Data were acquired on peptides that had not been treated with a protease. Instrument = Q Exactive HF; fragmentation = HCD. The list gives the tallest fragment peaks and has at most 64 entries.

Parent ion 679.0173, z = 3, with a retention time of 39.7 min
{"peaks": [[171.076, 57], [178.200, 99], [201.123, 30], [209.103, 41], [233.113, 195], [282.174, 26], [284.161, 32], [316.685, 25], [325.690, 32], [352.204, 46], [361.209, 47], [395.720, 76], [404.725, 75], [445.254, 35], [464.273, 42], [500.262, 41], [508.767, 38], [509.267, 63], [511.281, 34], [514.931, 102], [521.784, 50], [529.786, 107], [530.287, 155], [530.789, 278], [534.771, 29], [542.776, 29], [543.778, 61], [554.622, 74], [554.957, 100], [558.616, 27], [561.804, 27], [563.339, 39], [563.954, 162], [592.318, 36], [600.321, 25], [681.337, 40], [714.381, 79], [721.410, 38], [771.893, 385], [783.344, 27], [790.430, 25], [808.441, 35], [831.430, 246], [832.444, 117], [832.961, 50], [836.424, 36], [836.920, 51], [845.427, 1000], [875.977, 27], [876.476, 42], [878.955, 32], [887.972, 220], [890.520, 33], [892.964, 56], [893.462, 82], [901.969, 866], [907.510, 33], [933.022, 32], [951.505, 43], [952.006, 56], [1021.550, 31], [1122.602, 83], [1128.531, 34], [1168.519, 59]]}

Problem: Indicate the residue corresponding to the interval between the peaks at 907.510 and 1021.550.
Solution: They sit 114.040 apart, and that matches asparagine (N) (residue mass 114.043).

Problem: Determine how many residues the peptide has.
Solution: It has 19 residues.

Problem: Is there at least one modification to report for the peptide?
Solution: The answer is no.

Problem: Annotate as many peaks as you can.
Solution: 233.11: y2 +VD, 1128.53: y10, 464.27: b4, 563.34: b5 +V, 282.17: b5^2+, 325.69: b6^2+ +S, 721.41: b7 +A, 361.21: b7^2+, 808.44: b8 +S, 404.73: b8^2+, 907.51: b9 +V, 1021.55: b10 +N, 511.28: b10^2+, 1122.60: b11 +T, 561.80: b11^2+, 714.38: b14^2+ +PHA, 771.89: b15^2+ +D, 845.43: b16^2+ +F, 901.97: b17^2+ +L, 951.51: b18^2+ +V, 316.69: b6-H2O^2+, 352.20: b7-H2O^2+, 790.43: b8-H2O, 395.72: b8-H2O^2+, 445.25: b9-H2O^2+, 836.42: b16-H2O^2+, 836.92: b16-NH3^2+, 892.96: b17-H2O^2+, 893.46: b17-NH3^2+, 209.10: internal-AH, 681.34: internal-PHADFL, 952.01: b18^2+ isotope

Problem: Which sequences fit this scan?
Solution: VRAHVSASVNTPHADFLVD [99%]

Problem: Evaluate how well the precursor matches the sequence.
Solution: Since the calculated m/z is 679.0167, the error works out to +0.9 ppm.

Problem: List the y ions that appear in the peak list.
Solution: y2 and y10.

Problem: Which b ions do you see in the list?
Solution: b4, b5, b6, b7, b8, b9, b10, b11, b14, b15, b16, b17 and b18.

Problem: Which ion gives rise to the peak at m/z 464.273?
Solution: The peak at m/z 464.273 is the ion b4, which here means the first 4 residues (VRAH), charge 1+.